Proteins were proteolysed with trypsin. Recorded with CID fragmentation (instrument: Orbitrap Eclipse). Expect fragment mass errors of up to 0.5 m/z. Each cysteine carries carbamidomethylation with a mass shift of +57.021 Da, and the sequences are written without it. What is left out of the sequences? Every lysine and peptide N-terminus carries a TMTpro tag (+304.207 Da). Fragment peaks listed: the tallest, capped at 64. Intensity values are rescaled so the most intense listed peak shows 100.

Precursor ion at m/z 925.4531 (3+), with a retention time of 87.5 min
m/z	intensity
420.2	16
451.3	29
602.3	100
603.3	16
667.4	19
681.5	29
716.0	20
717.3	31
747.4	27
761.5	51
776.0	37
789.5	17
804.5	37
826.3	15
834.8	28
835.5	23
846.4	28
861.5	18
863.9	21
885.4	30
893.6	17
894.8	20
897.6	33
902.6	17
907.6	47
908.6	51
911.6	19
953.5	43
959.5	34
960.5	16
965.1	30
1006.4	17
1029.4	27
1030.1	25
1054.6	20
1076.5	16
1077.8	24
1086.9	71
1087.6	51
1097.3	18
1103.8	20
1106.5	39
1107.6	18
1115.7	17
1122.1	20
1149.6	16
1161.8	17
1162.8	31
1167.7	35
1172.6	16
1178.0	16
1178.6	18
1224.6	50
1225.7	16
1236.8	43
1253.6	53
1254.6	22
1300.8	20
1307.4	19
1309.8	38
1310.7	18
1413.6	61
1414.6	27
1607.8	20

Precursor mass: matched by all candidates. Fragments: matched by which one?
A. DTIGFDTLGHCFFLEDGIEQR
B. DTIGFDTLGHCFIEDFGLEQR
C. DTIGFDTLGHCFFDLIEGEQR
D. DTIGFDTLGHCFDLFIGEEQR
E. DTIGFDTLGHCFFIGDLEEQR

It is A, DTIGFDTLGHCFFLEDGIEQR. How many b and y ions does each candidate match? 27 for A, 21 for B, 20 for C, 19 for D and 24 for E.

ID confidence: very high, 99%
Fragment assignments: 420.2 = b1 | 602.3 = y5 | 603.3 = y5 isotope | 681.5 = b10^2+ | 717.3 = y6 | 761.5 = b11^2+ | 776.0 = y12^2+ | 804.5 = y13^2+ | 834.8 = b12^2+ | 846.4 = y7 | 902.6 = y15-H2O^2+ | 908.6 = b13^2+ | 911.6 = y15^2+ | 953.5 = b6 | 959.5 = y8 | 960.5 = y8 isotope | 965.1 = b14^2+ | 1029.4 = b15^2+ | 1054.6 = b7 | 1086.9 = b16^2+ | 1106.5 = y9 | 1107.6 = y9 isotope | 1115.7 = b17^2+ | 1149.6 = b8-H2O | 1167.7 = b8 | 1178.0 = y20^2+ | 1224.6 = b9 | 1225.7 = b9 isotope | 1236.8 = b19^2+ | 1253.6 = y10 | 1254.6 = y10 isotope | 1300.8 = b20^2+ | 1413.6 = y11 | 1414.6 = y11 isotope | 1607.8 = y13